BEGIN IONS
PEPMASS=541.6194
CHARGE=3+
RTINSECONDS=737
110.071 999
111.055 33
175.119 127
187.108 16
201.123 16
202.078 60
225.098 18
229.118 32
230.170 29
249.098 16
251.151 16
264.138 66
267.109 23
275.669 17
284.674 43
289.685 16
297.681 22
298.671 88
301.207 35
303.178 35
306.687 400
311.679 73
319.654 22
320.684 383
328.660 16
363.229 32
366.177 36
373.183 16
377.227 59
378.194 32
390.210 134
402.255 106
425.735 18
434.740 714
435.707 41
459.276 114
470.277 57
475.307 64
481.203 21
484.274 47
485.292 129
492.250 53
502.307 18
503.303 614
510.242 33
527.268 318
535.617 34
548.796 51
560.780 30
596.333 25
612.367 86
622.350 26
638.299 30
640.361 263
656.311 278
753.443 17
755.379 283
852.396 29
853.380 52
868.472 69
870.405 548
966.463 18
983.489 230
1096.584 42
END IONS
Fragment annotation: y1 +R at 175.119, y2 +Q at 303.178, y3 +S at 390.210, y4 +H at 527.268, y4++ at 264.138, y5 +E at 656.311, y5++ at 328.660, y6 +V at 755.379, y6++ at 378.194, y7 +D at 870.405, y7++ at 435.707, y8 +L at 983.489, y8++ at 492.250, y9++ +H at 560.780, b1 +(+229.16)-A at 301.207, b2 +T at 402.255, b3 +T at 503.303, b4 +H at 640.361, b4++ at 320.684, b5 +L at 753.443, b5++ at 377.227, b6 +D at 868.472, b6++ at 434.740, b7++ +V at 484.274, b8 +E at 1096.584, b8++ at 548.796, y3-NH3 at 373.183, y4-NH3 at 510.242, y5-H2O at 638.299, y5-H2O++ at 319.654, y7-H2O at 852.396, y7-NH3 at 853.380, y8-NH3 at 966.463, b3-H2O at 485.292, b4-H2O at 622.350, b4-H2O++ at 311.679, b6-H2O++ at 425.735, a3 at 475.307, a4 at 612.367, precursor-H2O+++ at 535.617, internal LD-CO at 201.123, internal HS at 225.098, internal LD at 229.118, internal EH-H2O at 249.098, internal HL at 251.151, internal EH at 267.109, internal HLD at 366.177, internal DVEH at 481.203, immonium H at 110.071, whole tag at 230.170
Best match: (+229.16)-ATTHLDVEHSQR
Conf.: almost certain, 99%
Other possibilities: none
Chemical formula: C65[13C]4H112N21[15N]O23 | Theoretical neutral mass: 1621.8375 Da | Error: -0.7 ppm | Matched intensity: 87% | Bonds covered: 11 of 11 | Source protein: Vgr family protein (EU348_11690, A0A411DN57) | Protein positions: 299-310

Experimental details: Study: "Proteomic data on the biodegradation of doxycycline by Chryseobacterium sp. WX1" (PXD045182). Sample source (organism): Chryseobacterium sp. P567. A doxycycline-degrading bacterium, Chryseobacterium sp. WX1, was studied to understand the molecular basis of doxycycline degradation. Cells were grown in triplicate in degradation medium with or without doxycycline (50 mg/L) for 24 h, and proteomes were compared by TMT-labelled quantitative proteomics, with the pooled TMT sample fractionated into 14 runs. Experimental condition: strain: WX1; material: cells; time: 24 h; medium: doxycycline degradation medium. The digestion used trypsin. The measurements used Orbitrap Exploris 480 as the mass spectrometer and HCD for fragmentation.